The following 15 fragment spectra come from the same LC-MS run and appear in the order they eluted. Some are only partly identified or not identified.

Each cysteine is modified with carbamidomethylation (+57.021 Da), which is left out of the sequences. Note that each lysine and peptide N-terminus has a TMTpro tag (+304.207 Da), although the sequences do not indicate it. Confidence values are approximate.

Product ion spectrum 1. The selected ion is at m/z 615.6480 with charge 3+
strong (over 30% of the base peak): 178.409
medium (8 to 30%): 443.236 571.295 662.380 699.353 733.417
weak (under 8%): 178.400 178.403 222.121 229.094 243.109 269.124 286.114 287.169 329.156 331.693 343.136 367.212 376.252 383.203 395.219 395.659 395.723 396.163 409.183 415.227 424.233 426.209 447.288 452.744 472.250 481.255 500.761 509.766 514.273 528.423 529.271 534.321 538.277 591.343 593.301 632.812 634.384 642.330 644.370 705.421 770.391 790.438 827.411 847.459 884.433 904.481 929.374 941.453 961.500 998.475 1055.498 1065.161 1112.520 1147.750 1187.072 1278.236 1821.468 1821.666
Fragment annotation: 443.236 y5 | 222.121 y5++ | 514.273 y6 | 571.295 y7 | 642.330 y8 | 699.353 y9 | 770.391 y10 | 827.411 y11 | 884.433 y12 | 941.453 y13 | 998.475 y14 | 1055.498 y15 | 1112.520 y16 | 376.252 b1 | 447.288 b2 | 534.321 b3 | 591.343 b4 | 662.380 b5 | 733.417 b6 | 790.438 b7 | 847.459 b8 | 904.481 b9 | 961.500 b10 | 329.156 y4-NH3 | 426.209 y5-NH3 | 644.370 b5-H2O | 634.384 a5 | 705.421 a6 | 229.094 internal GGGG | 243.109 internal AGGG | 269.124 internal PGGG
First choice: AASGAAGGGGGGAGAGAPGGGR (prob. 99%)
Formula: C67[13C]7H122N26[15N]2O27
Error: +0.6 ppm
Cleavages seen: 17 of 21
Measured neutral mass: 1843.922 Da
Specificity: one end was not made by the enzyme

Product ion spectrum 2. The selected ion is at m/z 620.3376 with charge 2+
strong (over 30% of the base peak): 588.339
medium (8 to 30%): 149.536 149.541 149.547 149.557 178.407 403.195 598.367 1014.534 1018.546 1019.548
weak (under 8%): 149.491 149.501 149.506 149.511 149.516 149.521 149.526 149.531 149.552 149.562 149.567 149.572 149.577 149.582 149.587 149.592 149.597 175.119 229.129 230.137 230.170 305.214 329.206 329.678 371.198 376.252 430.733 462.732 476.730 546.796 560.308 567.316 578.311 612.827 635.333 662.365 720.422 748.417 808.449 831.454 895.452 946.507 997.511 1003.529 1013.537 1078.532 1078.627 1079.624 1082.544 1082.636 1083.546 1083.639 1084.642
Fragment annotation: 175.119 y1 | 662.365 y6 | 376.252 b1 | 578.311 b3 | 635.333 b4 | 748.417 b5 | 895.452 b6 | 229.129 y2-NH3 | 598.367 y6-CH4SO | 831.454 b6-CH4SO | 720.422 a5 | 588.339 precursor-CH4SO++ | 305.214 tag ion
First choice: ASDGIM(+15.99)VAR (prob. 80%)
Measured neutral mass: 1238.661 Da

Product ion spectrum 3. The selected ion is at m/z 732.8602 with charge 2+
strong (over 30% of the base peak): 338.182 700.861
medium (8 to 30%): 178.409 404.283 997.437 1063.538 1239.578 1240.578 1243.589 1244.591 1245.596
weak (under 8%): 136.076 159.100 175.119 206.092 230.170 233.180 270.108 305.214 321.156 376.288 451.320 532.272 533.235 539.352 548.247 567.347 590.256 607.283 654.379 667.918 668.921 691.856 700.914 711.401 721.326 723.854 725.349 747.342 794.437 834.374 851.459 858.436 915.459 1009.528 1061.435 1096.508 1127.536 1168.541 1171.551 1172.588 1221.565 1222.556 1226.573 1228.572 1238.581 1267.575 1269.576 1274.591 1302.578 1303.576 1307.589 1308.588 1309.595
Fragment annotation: 175.119 y1 | 338.182 y2 | 607.283 y5 | 1061.435 y9 | 404.283 b1 | 567.347 b2 | 654.379 b3 | 711.401 b4 | 858.436 b5 | 915.459 b6 | 1127.536 b8 | 321.156 y2-NH3 | 533.235 y4-NH3 | 590.256 y5-NH3 | 747.342 y7-CH4SO | 834.374 y8-CH4SO | 997.437 y9-CH4SO | 794.437 b5-CH4SO | 851.459 b6-CH4SO | 1063.538 b8-CH4SO | 376.288 a1 | 539.352 a2 | 700.861 precursor-CH4SO++ | 723.854 precursor-H2O++ | 270.108 internal GPD | 136.076 imm Y | 305.214 tag ion
First choice: VYSGM(+15.99)GPDYR (prob. 99%)
Formula: C58[13C]7H98N14[15N]2O20S
Error: +1.3 ppm
Cleavages seen: 8 of 9
Measured neutral mass: 1463.706 Da
Specificity: one end was not made by the enzyme

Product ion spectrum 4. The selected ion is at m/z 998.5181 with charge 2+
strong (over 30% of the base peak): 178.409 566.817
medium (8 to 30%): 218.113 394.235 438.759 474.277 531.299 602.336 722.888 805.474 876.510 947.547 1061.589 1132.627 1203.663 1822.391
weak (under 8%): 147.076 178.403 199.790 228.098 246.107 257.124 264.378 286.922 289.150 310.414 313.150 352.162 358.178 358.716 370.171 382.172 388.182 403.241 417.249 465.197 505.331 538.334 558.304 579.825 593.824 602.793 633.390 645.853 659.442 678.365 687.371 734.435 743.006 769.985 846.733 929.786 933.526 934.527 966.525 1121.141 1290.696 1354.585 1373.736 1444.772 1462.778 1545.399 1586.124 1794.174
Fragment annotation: 147.076 y1 | 218.113 y2 | 289.150 y3 | 505.331 b2 | 633.390 b3 | 734.435 b4 | 805.474 b5 | 876.510 b6 | 947.547 b7 | 1061.589 b8 | 1132.627 b9 | 1203.663 b10 | 1290.696 b11 | 1462.778 b13 | 1373.736 b12-H2O | 1444.772 b13-H2O | 228.098 internal ASS-H2O | 246.107 internal ASS | 257.124 internal AAN
First choice: TVQTAAANAASTAASSAAQ (prob. 99%)
Formula: C75[13C]7H139N23[15N]2O32
Error: +1.1 ppm
Cleavages seen: 14 of 18
Measured neutral mass: 1995.022 Da
Specificity: one end was not made by the enzyme

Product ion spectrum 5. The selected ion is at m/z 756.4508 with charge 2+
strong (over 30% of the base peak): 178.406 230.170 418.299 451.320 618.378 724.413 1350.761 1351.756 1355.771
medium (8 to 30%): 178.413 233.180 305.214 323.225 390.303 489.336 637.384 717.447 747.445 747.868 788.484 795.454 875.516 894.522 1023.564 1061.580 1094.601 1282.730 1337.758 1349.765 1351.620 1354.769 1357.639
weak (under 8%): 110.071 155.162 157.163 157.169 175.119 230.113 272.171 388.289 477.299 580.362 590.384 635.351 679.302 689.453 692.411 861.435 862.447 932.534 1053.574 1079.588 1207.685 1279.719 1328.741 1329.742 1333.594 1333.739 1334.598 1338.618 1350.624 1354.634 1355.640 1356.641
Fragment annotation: 451.320 y1 | 580.362 y2 | 637.384 y3 | 724.413 y4 | 795.454 y5 | 894.522 y6 | 1023.564 y7 | 1094.601 y8 | 418.299 b1 | 489.336 b2 | 618.378 b3 | 717.447 b4 | 788.484 b5 | 875.516 b6 | 932.534 b7 | 1061.580 b8 | 390.303 a1 | 590.384 a3 | 689.453 a4 | 747.445 precursor-H2O++ | 305.214 tag ion
First choice: LAEVASGEK (prob. 99%)
Formula: C54[13C]14H116N12[15N]4O21
Error: +1.2 ppm
Cleavages seen: 8 of 8
Measured neutral mass: 1510.887 Da
Specificity: one end was not made by the enzyme

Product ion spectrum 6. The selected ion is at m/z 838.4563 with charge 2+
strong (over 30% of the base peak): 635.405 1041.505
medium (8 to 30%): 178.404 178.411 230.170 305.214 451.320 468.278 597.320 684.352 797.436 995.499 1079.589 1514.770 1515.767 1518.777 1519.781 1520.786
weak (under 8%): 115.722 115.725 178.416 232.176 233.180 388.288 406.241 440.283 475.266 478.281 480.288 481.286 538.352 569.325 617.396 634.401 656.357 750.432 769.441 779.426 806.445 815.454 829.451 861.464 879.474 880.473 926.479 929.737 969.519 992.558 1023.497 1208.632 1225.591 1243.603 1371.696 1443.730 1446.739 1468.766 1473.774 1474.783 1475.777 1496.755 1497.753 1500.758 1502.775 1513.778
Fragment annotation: 451.320 y1 | 538.352 y2 | 635.405 y3 | 750.432 y4 | 879.474 y5 | 992.558 y6 | 1079.589 y7 | 1208.632 y8 | 468.278 b1 | 597.320 b2 | 684.352 b3 | 797.436 b4 | 926.479 b5 | 1041.505 b6 | 1225.591 b8 | 617.396 y3-H2O | 861.464 y5-H2O | 779.426 b4-H2O | 1023.497 b6-H2O | 440.283 a1 | 569.325 a2 | 656.357 a3 | 769.441 a4 | 829.451 precursor-H2O++ | 305.214 tag ion
First choice: YESLT(+27.99)DPSK (prob. 90%)
Formula: C62[13C]14H120N12[15N]4O25
Error: +1.1 ppm
Cleavages seen: 8 of 8
Measured neutral mass: 1674.898 Da

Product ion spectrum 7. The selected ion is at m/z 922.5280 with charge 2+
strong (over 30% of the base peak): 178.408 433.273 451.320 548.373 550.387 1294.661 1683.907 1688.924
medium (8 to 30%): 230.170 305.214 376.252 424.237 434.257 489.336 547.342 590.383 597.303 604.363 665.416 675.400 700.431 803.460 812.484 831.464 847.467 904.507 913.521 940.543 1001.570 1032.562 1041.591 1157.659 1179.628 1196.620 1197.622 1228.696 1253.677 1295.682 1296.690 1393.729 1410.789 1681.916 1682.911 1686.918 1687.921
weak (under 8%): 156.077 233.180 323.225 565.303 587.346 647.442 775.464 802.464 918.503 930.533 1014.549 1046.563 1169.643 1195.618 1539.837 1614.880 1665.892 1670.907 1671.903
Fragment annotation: 451.320 y1 | 550.387 y2 | 665.416 y3 | 812.484 y4 | 940.543 y5 | 1041.591 y6 | 1169.643 y7 | 1410.789 y10 | 434.257 b1 | 547.342 b2 | 604.363 b3 | 675.400 b4 | 803.460 b5 | 904.507 b6 | 1032.562 b7 | 1179.628 b8 | 1294.661 b9 | 1393.729 b10 | 1014.549 b7-H2O | 775.464 a5 | 913.521 precursor-H2O++ | 305.214 tag ion
First choice: ELGAQTQFDVK (prob. 99%)
Formula: C70[13C]14H136N16[15N]4O25
Error: +4.2 ppm
Cleavages seen: 10 of 10
Measured neutral mass: 1843.041 Da
Specificity: one end was not made by the enzyme

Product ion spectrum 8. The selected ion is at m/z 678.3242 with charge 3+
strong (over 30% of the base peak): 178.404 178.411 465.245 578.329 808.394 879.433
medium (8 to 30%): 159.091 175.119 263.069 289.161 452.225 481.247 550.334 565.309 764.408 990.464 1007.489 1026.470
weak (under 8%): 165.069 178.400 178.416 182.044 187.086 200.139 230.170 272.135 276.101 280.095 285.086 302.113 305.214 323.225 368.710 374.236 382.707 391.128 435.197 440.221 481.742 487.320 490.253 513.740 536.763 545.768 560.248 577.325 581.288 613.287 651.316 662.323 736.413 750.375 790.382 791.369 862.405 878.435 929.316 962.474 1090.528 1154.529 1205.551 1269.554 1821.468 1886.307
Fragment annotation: 175.119 y1 | 289.161 y2 | 452.225 y3 | 565.309 y4 | 808.394 y6 | 440.221 y7++ | 1007.489 y8 | 1269.554 y10 | 465.245 b1 | 578.329 b2 | 764.408 b3 | 879.433 b4 | 1026.470 b5 | 1154.529 b6 | 272.135 y2-NH3 | 435.197 y3-NH3 | 662.323 y5-NH3 | 790.382 y6-H2O | 791.369 y6-NH3 | 862.405 y7-NH3 | 990.464 y8-NH3 | 1090.528 y9-CH4SO | 1205.551 y10-CH4SO | 962.474 b5-CH4SO | 550.334 a2 | 736.413 a3 | 263.069 internal DM(+15.99) | 276.101 internal M(+15.99)Q | 302.113 internal WD | 391.128 internal DM(+15.99)Q | 159.091 imm W | 305.214 tag ion
First choice: CLWDM(+15.99)QAENIYNR (prob. 99%)
Formula: C81[13C]7H134N22[15N]2O27S2
Error: +2.0 ppm
Cleavages seen: 11 of 12
Measured neutral mass: 2031.951 Da
Specificity: one end was not made by the enzyme

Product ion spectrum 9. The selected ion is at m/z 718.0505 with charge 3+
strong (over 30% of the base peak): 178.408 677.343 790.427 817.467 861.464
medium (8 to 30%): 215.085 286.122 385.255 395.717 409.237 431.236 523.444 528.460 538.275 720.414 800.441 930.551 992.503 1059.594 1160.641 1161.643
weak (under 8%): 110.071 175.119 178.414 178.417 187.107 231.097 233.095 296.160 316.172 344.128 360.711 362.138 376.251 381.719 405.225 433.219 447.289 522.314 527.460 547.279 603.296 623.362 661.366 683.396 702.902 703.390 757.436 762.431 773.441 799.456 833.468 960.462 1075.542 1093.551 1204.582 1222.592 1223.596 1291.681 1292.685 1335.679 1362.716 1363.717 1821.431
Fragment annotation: 175.119 y1 | 385.255 y3 | 522.314 y4 | 623.362 y5 | 720.414 y6 | 360.711 y6++ | 817.467 y7 | 409.237 y7++ | 930.551 y8 | 1059.594 y9 | 1160.641 y10 | 1291.681 y11 | 1362.716 y12 | 376.251 b1 | 447.289 b2 | 677.343 b4 | 790.427 b5 | 861.464 b6 | 992.503 b7 | 1093.551 b8 | 1222.592 b9 | 1335.679 b10 | 703.390 y6-NH3 | 799.456 y7-H2O | 800.441 y7-NH3 | 1075.542 b8-H2O | 1204.582 b9-H2O | 762.431 a5 | 833.468 a6 | 215.085 internal MT-H2O | 231.097 internal TE | 233.095 internal MT | 296.160 internal PPT | 344.128 internal MTE-H2O | 362.138 internal MTE | 433.219 internal PPTH | 110.071 imm H | 1161.643 y10 iso1 | 1223.596 b9 iso1 | 1292.685 y11 iso1 | 1363.717 y12 iso1
First choice: AAS(+27.99)DIAMTELPPTHPIR (prob. 90%)
Formula: C88[13C]7H155N23[15N]2O29S
Error: -1.0 ppm
Cleavages seen: 14 of 16
Measured neutral mass: 2151.130 Da

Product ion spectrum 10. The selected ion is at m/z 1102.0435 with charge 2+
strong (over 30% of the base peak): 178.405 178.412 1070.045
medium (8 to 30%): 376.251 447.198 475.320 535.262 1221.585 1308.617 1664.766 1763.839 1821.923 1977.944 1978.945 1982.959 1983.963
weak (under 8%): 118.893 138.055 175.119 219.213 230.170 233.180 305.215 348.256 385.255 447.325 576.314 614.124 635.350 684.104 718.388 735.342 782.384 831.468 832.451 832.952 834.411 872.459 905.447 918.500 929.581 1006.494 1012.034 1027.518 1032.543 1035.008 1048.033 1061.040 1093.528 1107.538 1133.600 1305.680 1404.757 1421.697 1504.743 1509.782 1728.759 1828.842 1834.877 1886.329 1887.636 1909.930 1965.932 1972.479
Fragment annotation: 175.119 y1 | 535.262 y4 | 735.342 y6 | 834.411 y7 | 905.447 y8 | 1006.494 y9 | 1107.538 y10 | 1221.585 y11 | 1308.617 y12 | 1421.697 y13 | 1728.759 y15 | 376.251 b1 | 475.320 b2 | 635.350 b3 | 782.384 b4 | 447.198 y3-NH3 | 1504.743 y14-CH4SO | 1664.766 y15-CH4SO | 1763.839 y16-CH4SO | 718.388 b4-CH4SO | 831.468 b5-CH4SO | 918.500 b6-CH4SO | 1032.543 b7-CH4SO | 1133.600 b8-CH4SO | 1305.680 b10-CH4SO | 348.256 a1 | 447.325 a2 | 1070.045 precursor-CH4SO++ | 1093.528 precursor-NH3++ | 305.215 tag ion
First choice: AVCM(+15.99)LSNTTAVAEAW(+31.99)AR (prob. 85%)
Formula: C86[13C]7H152N24[15N]2O31S2
Error: -0.4 ppm
Cleavages seen: 13 of 16
Measured neutral mass: 2202.072 Da

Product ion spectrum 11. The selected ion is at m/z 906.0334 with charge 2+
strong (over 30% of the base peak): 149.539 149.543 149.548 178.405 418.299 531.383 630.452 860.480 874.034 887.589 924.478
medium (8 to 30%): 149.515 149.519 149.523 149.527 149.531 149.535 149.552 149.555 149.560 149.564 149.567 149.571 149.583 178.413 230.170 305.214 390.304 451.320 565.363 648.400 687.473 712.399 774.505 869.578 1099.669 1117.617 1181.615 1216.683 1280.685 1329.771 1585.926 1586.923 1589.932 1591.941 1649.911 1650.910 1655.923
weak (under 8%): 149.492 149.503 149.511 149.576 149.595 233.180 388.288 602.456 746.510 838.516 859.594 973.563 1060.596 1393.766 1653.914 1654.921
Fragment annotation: 451.320 y1 | 565.363 y2 | 712.399 y3 | 924.478 y5 | 1181.615 y8 | 1280.685 y9 | 1393.766 y10 | 418.299 b1 | 531.383 b2 | 630.452 b3 | 687.473 b4 | 774.505 b5 | 887.589 b6 | 1099.669 b8 | 648.400 y3-CH4SO | 860.480 y5-CH4SO | 973.563 y6-CH4SO | 1060.596 y7-CH4SO | 1117.617 y8-CH4SO | 1216.683 y9-CH4SO | 1329.771 y10-CH4SO | 869.578 b6-H2O | 390.304 a1 | 602.456 a3 | 746.510 a5 | 859.594 a6 | 874.034 precursor-CH4SO++ | 305.214 tag ion
First choice: LLVGSLPDM(+15.99)NK (prob. 99%)
Formula: C68[13C]14H141N15[15N]4O23S
Error: +0.2 ppm
Cleavages seen: 9 of 10
Measured neutral mass: 1810.052 Da
Specificity: one end was not made by the enzyme

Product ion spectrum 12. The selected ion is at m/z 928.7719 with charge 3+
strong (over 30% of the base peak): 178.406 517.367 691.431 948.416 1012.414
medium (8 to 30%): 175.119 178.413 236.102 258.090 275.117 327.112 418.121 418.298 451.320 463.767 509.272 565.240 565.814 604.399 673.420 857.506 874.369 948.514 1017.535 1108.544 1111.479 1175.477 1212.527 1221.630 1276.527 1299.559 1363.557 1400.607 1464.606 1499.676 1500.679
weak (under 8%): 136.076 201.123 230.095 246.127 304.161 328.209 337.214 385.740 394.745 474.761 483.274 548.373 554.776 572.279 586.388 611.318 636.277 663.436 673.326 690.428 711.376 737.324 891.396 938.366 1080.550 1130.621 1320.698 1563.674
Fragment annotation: 175.119 y1 | 304.161 y2 | 565.240 y4 | 636.277 y5 | 737.324 y6 | 1012.414 y8 | 1175.477 y9 | 1276.527 y10 | 1363.557 y11 | 1464.606 y12 | 1563.674 y13 | 418.298 b1 | 517.367 b2 | 604.399 b3 | 691.431 b4 | 948.514 b6 | 1108.544 b7 | 1221.630 b8 | 1320.698 b9 | 572.279 y5-CH4SO | 673.326 y6-CH4SO | 891.396 y7-CH4SO | 938.366 y7-NH3 | 948.416 y8-CH4SO | 1111.479 y9-CH4SO | 1212.527 y10-CH4SO | 1299.559 y11-CH4SO | 1400.607 y12-CH4SO | 1499.676 y13-CH4SO | 586.388 b3-H2O | 673.420 b4-H2O | 663.436 a4 | 1080.550 a7 | 201.123 internal VT | 230.095 internal PC-CO | 258.090 internal PC | 418.121 internal PCC | 136.076 imm Y | 1500.679 y13-CH4SO iso1
First choice: LVSSPCCIVTSTYGW(+31.99)TANM(+15.99)ER (prob. 90%)
Formula: C111[13C]7H187N29[15N]2O40S3
Error: +1.8 ppm
Cleavages seen: 17 of 20
Measured neutral mass: 2783.294 Da

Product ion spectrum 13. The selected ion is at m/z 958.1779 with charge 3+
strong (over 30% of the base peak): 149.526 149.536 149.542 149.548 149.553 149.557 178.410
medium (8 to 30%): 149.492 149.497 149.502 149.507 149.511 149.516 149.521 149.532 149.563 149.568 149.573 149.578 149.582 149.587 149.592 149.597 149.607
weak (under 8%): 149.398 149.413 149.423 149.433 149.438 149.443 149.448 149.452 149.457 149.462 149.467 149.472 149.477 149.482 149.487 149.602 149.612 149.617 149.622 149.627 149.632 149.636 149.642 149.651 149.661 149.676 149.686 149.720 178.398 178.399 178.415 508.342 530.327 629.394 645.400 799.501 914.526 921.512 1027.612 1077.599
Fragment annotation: 508.342 y2 | 645.400 y3 | 921.512 y5 | 1077.599 y7 | 530.327 b3 | 629.394 b4 | 799.501 b6 | 914.526 b7 | 1027.612 b8
First choice: GPAVGIDLGTTYSCVGVFQ(+0.98)HGK (prob. 75%)
Measured neutral mass: 2871.512 Da

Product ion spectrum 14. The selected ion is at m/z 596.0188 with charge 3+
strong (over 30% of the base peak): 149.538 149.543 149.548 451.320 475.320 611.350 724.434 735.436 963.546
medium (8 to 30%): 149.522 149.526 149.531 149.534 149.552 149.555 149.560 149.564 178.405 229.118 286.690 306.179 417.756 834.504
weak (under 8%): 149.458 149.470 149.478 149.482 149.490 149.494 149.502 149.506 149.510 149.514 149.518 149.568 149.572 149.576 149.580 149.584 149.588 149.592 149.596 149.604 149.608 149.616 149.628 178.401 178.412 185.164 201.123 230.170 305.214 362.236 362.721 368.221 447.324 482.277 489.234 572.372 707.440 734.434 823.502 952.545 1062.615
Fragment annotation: 451.320 y1 | 611.350 y2 | 306.179 y2++ | 724.434 y3 | 362.721 y3++ | 823.502 y4 | 952.545 y5 | 362.236 b1 | 475.320 b2 | 572.372 b3 | 735.436 b4 | 834.504 b5 | 963.546 b6 | 1062.615 b7 | 447.324 a2 | 707.440 a4 | 201.123 internal VE-CO | 229.118 internal VE | 489.234 internal PYVE | 305.214 tag ion
First choice: GLPYVEVLCK (prob. 99%)
Formula: C70[13C]14H138N14[15N]4O21S
Error: -0.6 ppm
Cleavages seen: 9 of 9
Measured neutral mass: 1785.035 Da
Specificity: one end was not made by the enzyme

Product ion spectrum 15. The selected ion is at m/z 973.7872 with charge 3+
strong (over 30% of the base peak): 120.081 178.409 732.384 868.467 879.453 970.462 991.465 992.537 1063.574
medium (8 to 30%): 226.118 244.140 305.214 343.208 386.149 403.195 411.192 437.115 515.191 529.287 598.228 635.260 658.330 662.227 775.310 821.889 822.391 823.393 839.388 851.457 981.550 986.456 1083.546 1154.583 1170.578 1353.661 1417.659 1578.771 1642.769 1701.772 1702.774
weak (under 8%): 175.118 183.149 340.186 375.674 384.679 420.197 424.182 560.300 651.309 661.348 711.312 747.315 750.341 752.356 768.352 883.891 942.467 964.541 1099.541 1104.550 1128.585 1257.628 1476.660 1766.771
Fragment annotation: 175.118 y1 | 991.465 y7 | 1104.550 y8 | 651.309 b3 | 752.356 b4 | 823.393 b5 | 970.462 b6 | 1083.546 b7 | 1154.583 b8 | 635.260 y4-NH3 | 1476.660 y11-CH4SO | 1701.772 y13-CH4SO | 942.467 a6 | 120.081 imm F | 305.214 tag ion | 1702.774 y13-CH4SO iso1
First choice: CGETAFIAPQCEM(+15.99)IPIEW(+31.99)VCR (prob. 40%)
Measured neutral mass: 2918.340 Da

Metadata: The sample under study is from Homo sapiens. Sample details: strain: HCT116; material: cell lysate; extract: soluble fraction after 48-58 °C heat gradient; multiplexed treatments: water control, O-acetyl-ADP-ribose, ADP-ribose, nicotinamide, NAD, AMP (1 mM each). Digested with trypsin. Mass spectrometer: Orbitrap Fusion Lumos. Fragmentation method: HCD.